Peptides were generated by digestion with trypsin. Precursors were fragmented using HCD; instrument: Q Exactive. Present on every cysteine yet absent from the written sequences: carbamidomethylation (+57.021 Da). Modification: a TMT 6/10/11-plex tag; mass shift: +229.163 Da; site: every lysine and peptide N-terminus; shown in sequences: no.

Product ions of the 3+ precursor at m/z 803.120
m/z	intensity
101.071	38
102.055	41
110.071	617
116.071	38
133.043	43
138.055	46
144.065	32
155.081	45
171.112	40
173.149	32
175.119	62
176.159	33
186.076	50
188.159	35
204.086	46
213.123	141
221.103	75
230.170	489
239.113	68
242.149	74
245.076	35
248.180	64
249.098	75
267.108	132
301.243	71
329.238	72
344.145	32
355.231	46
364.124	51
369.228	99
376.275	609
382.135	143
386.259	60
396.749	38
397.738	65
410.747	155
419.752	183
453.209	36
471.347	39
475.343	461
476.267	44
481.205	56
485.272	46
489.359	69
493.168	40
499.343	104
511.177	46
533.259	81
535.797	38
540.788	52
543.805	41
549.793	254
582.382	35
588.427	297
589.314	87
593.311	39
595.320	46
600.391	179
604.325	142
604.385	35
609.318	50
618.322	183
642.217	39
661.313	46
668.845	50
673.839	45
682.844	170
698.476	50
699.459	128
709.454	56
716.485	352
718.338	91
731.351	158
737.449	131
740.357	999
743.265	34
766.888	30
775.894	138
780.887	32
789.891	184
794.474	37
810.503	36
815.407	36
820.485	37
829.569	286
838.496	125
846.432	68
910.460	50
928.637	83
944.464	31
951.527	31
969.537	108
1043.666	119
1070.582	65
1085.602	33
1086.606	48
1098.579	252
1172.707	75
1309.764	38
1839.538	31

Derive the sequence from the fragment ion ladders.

A neutral mass of 2406.338 Da follows from the precursor at m/z 803.120 with charge 3+.

y ions: C-terminus first, starting mass water plus a proton (19.018):
y1 376.275: +357.257 = K(+229.16)
y2 475.343: +99.068 = V
y3 588.427: +113.084 = L/I
y4 716.485: +128.058 = Q
y5 829.569: +113.084 = L/I
y6 928.637: +99.068 = V
y7 1043.666: +115.029 = D
y8 1172.707: +129.041 = E
y9 1309.764: +137.057 = H
From the final y ion to the whole peptide (MH+): 1097.58 = residues not identified by this step

b-ion series, N-terminus onward, starting at 1.007 (a proton):
b1 329.238: +328.231 = V with the terminal +229.16
b2 386.259: +57.021 = G
b3 499.343: +113.084 = L/I
b4 600.391: +101.048 = T
b5 737.449: +137.058 = H
b6 838.496: +101.047 = T
b7 969.537: +131.041 = M
b8 1098.579: +129.042 = E

Peptide matched to the spectrum: VGLTHTMEHEDVIQIVK, computed mass 2406.335 Da. The ladders do not distinguish L from I.

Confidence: confident, 99%
Ion assignments: {"101.071": "imm Q", "102.055": "imm E", "110.071": "imm H", "171.112": "int. GL", "221.103": "int. TH-H2O", "230.170": "tag ion", "239.113": "int. TH", "242.149": "int. IQ", "245.076": "int. ED", "249.098": "int. EH-H2O", "267.108": "int. EH", "301.243": "a1", "329.238": "b1", "344.145": "int. EDV", "355.231": "int. IQI", "364.124": "int. HED-H2O", "369.228": "b5 2+", "376.275": "y1", "382.135": "int. HED", "386.259": "b2", "410.747": "b6-H2O 2+", "419.752": "b6 2+", "471.347": "a3", "475.343": "y2", "476.267": "b7-H2O 2+", "481.205": "int. HEDV", "485.272": "b7 2+", "499.343": "b3", "511.177": "int. EHED", "540.788": "b8-H2O 2+", "549.793": "b8 2+", "582.382": "b4-H2O", "588.427": "y3", "600.391": "b4", "609.318": "b9-H2O 2+", "618.322": "b9 2+", "673.839": "b10-H2O 2+", "682.844": "b10 2+", "698.476": "y4-H2O", "699.459": "y4-NH3", "709.454": "a5", "716.485": "y4", "731.351": "b11-H2O 2+", "737.449": "b5", "740.357": "b11 2+", "780.887": "b12-H2O 2+", "789.891": "b12 2+", "810.503": "a6", "820.485": "b6-H2O", "829.569": "y5", "838.496": "b6", "846.432": "b13 2+", "910.460": "b14 2+", "928.637": "y6", "951.527": "b7-H2O", "969.537": "b7", "1043.666": "y7", "1070.582": "a8", "1098.579": "b8", "1172.707": "y8", "1309.764": "y9"}